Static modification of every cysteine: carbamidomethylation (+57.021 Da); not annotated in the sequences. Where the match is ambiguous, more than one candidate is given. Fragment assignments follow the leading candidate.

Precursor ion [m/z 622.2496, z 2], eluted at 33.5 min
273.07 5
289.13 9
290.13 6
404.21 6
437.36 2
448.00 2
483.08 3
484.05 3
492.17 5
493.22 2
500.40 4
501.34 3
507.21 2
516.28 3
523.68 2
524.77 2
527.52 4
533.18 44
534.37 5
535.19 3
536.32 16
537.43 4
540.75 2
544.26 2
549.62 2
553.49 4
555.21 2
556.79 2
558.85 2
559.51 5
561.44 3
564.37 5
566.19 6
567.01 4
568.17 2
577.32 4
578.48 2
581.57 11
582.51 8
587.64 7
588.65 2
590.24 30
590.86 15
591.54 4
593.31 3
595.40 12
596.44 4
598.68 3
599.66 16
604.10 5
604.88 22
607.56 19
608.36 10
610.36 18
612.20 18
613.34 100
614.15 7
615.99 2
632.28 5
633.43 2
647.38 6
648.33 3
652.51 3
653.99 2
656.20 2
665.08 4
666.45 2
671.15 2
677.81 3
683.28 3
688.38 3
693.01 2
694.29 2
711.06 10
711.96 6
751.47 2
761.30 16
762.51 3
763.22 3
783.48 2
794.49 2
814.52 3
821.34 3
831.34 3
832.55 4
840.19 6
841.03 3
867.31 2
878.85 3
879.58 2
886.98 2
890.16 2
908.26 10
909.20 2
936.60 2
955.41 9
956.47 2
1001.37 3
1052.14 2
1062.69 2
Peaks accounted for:
| m/z | ion |
|---|---|
| 613.34 | p-H2O^2+ |
| 533.18 | y4 |
| 612.20 | b5 |
| 536.32 | y8^2+ |
| 761.30 | y6 |
| 908.26 | y7 |
| 955.41 | b8 |
| 289.13 | y2 |
| 404.21 | y3 |
| 840.19 | b7 |
| 534.37 | y4 isotope |
| 632.28 | y5 |
| 483.08 | b4 |
| 683.28 | a6 |
| 841.03 | b7 isotope |
| 909.20 | y7 isotope |
| 633.43 | y5 isotope |
| 956.47 | b8 isotope |
Proposed sequence: [Formyl]-GSYM[Oxidation]EVEDNR [leaning, 75%]; GS[Formyl]YM[Oxidation]EVEDNR [doubtful, 15%]
Measured neutral mass: 1242.485 Da

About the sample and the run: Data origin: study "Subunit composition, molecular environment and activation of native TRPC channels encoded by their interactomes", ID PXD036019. The study's record names Mus musculus and Rattus norvegicus. Experimental condition: material: brain plasma membrane-enriched fraction; extract: solubilised in ComplexioLyte CL-91. Enzymatic digestion was performed using trypsin. The fragment scans are low resolution (about ±0.5 m/z).